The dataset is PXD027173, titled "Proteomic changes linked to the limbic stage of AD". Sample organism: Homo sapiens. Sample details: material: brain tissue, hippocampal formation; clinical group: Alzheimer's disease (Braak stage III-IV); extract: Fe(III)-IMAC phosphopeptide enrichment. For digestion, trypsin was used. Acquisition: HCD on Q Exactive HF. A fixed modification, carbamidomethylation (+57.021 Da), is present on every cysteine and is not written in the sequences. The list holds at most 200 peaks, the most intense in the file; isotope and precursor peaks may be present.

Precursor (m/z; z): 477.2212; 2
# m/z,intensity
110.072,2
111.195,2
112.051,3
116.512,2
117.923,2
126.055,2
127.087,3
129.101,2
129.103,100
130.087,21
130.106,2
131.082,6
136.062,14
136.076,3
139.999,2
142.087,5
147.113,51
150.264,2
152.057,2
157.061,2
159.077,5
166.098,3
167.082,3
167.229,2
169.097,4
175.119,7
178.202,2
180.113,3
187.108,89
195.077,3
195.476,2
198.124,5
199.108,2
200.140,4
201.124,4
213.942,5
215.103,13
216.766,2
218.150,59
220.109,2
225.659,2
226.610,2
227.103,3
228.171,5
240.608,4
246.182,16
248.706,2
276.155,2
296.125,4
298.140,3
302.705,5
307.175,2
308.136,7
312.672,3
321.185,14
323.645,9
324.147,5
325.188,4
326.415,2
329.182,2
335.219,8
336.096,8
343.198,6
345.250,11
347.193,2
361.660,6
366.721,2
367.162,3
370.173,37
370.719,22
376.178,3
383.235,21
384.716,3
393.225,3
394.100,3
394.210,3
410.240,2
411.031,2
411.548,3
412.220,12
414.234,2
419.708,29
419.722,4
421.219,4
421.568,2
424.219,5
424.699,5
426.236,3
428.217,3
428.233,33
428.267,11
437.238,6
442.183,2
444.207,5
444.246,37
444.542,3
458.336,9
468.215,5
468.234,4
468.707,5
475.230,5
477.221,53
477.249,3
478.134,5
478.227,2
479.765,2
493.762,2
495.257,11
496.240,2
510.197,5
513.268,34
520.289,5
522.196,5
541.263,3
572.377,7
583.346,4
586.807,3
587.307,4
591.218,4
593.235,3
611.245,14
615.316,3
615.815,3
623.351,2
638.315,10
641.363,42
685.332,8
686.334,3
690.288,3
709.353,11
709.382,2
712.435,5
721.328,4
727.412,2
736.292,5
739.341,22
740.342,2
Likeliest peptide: TQLS(ph)PEAK, 98%
Precursor error: +1.2 ppm
Share of listed intensity explained: 41%
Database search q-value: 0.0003
Protein match: Zinc finger protein basonuclin-1 (BNC1, Q01954)
Location: 335-342
Observed mass: 952.428 Da
Order not fixed by the main ion series: T1-L3
Labelled peaks: 129.103 y1-H2O+, 130.087 y1-NH3+, 130.106 y1-H2O+ M+1, 147.113 y1+, 200.140 y2-H2O+, 201.124 y2-NH3+, 218.150 y2+, 298.140 internal-PEA, 325.188 b3-H2O+, 329.182 y3-H2O+, 343.198 b3+, 347.193 y3+, 394.100 internal-S(ph)PE, 412.220 b4-H3PO4+, 426.236 y4-H2O+, 428.233 precursor-H3PO4++, 444.246 y4+, 468.215 precursor-H2O++, 468.707 precursor-NH3++, 477.221 precursor++, 510.197 b4+, 513.268 y5-H3PO4+, 593.235 y5-H2O+, 611.245 y5+, 638.315 b6-H3PO4+, 709.353 b7-H3PO4+, 736.292 b6+